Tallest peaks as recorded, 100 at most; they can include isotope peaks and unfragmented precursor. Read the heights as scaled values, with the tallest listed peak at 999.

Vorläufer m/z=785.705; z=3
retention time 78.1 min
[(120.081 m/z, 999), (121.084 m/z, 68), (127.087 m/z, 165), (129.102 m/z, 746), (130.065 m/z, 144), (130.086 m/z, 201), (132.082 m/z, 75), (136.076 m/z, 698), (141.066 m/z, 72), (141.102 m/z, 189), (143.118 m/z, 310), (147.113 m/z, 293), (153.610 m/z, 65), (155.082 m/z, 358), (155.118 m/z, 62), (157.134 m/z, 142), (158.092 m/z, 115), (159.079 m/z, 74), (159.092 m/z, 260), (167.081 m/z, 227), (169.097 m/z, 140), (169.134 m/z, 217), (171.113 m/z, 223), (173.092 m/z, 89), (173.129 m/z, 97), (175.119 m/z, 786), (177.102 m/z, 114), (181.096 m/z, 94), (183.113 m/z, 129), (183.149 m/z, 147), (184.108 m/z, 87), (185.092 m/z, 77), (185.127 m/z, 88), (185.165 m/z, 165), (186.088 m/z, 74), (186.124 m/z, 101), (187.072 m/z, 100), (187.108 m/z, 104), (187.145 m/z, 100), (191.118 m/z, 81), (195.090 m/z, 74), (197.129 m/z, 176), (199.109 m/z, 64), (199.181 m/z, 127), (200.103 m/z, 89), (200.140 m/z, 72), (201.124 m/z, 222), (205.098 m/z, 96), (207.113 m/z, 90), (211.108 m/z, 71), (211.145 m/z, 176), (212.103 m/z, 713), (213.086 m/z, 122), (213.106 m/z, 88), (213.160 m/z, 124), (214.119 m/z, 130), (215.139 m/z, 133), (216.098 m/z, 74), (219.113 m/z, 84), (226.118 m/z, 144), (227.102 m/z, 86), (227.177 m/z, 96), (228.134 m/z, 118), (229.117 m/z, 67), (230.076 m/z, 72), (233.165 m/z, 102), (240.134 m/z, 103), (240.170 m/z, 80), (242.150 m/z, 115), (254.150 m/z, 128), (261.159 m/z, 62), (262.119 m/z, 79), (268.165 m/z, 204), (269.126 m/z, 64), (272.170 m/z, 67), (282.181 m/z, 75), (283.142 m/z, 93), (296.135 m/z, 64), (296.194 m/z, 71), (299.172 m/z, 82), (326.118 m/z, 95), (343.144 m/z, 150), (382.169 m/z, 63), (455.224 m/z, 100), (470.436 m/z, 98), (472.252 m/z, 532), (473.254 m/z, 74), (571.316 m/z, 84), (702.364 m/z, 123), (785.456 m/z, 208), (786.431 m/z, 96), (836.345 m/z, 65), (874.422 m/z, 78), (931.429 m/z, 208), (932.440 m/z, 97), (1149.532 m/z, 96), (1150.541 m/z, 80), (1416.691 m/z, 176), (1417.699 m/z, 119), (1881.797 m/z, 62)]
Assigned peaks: 175.119 y1, 472.252 y4, 571.316 y5, 702.364 y6, 931.429 y9, 1149.532 y11, 1416.691 y14, 171.113 b2, 268.165 b3, 158.092 y1-NH3, 455.224 y4-NH3, 143.118 a2, 240.170 a3, 186.088 int. AGG, 230.076 int. GGD, 283.142 int. APN, 296.135 int. TGH, 343.144 int. PNM, 120.081 Imm-F, 121.084 Imm-F 13C, 473.254 y4 13C, 932.440 y9 13C, 1150.541 y11 13C, 1417.699 y14 13C
First choice: VAPNMMTGHPGIFAGGDMVPAER
Conf.: good, 90%
Mods: none
Molecular formula: C101H159N29O30S3
Theoretical neutral mass: 2354.0970 Da
Matched intensity: 32%
Bond coverage: 9 of 22
From protein: Glutamate synthase (CRU78_13625, A0A6A7RVA6)
Measured neutral mass: 2354.093 Da

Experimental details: Conditions of this sample: organism: wastewater treatment plant microbial community; extract: total protein, tryptic peptides. Protease for the digest: trypsin. The peptide ions were fragmented by HCD; the mass spectrometer was Q Exactive Plus.